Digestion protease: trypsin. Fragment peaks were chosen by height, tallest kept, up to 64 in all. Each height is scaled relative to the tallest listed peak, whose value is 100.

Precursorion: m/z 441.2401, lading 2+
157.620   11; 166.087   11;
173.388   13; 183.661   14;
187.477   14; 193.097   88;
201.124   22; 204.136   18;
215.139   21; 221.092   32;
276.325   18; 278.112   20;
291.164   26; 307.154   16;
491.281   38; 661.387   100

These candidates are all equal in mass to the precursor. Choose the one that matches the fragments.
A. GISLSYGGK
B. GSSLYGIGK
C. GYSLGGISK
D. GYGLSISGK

It's D: GYGLSISGK.

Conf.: 0.99
Peak annotations:
  661.387 y7
  193.097 a2
  491.281 y5
  221.092 b2
  291.164 y3
  201.124 internal LS
  278.112 b3
  204.136 y2